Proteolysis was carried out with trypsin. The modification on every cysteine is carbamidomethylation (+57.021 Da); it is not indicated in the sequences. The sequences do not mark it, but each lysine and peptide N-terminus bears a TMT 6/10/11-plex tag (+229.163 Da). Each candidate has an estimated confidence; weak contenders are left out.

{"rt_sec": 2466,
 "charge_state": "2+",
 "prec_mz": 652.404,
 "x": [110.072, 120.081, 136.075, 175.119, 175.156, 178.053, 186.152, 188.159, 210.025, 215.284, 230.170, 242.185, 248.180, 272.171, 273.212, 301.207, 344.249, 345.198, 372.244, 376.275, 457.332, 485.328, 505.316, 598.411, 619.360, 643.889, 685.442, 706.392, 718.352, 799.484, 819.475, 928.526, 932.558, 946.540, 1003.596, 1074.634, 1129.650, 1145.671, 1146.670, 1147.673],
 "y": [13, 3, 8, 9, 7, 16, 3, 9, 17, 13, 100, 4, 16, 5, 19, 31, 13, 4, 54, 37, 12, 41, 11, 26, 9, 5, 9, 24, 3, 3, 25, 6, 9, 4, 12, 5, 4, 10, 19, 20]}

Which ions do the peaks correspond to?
{"y1": 376.275, "y2": 505.316, "y3": 619.360, "y4": 706.392, "y5": 819.475, "y6": 932.558, "y7": 1003.596, "b1": 301.207, "b2": 372.244, "b3": 485.328, "b4": 598.411, "b5": 685.442, "b6": 799.484, "b7": 928.526, "a1": 273.212, "a2": 344.249, "a3": 457.332, "precursor-17^2": 643.889, "cleaved tag": 230.170}

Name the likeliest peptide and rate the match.
AAILSNEK
Posterior probability: 99%

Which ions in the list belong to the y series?
y1, y2, y3, y4, y5, y6 and y7.

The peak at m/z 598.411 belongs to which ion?
The m/z 598.411 peak is b4, meaning the first 4 residues (AAIL), charge 1+.

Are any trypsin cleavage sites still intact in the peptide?
No, none.